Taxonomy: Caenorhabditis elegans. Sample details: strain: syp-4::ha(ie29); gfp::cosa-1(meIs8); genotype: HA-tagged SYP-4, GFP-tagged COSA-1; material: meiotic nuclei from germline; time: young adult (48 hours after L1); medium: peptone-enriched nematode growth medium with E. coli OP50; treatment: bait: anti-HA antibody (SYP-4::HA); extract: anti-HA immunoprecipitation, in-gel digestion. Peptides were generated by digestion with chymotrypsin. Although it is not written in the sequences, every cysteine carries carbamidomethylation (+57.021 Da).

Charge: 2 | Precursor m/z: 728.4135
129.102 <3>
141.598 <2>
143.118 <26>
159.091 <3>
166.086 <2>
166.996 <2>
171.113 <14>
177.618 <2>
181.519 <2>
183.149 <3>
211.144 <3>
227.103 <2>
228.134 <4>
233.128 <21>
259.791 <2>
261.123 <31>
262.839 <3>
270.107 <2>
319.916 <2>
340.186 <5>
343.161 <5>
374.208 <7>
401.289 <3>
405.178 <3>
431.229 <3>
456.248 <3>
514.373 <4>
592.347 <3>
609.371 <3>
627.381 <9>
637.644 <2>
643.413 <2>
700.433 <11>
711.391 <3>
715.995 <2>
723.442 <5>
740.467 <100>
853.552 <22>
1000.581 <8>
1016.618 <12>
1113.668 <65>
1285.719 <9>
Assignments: 401.289 is y3, 514.373 is y4, 643.413 is y5, 740.467 is y6, 853.552 is y7, 1016.618 is y8, 1113.668 is y9, 1285.719 is y11, 171.113 is b2, 228.134 is b3, 343.161 is b4, 723.442 is y6-17, 143.118 is a2, 183.149 is internal IP-28, 211.144 is internal IP, 227.103 is internal PE, 233.128 is internal PY-28, 261.123 is internal PY, 270.107 is internal GDP, 340.186 is internal IPE, 374.208 is internal PYI, 609.371 is internal PELIR
Proposed peptides:
1. GIGDPYIPELIRL (prob. 99%)
PTMs: none; Elemental formula: C68H110N16O19; Theoretical neutral mass: 1454.8133 Da; Precursor error: -0.6 ppm; Share of listed intensity explained: 83%; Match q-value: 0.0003; From protein: Histidine acid phosphatase (pho-14, O17373); Location: 274-286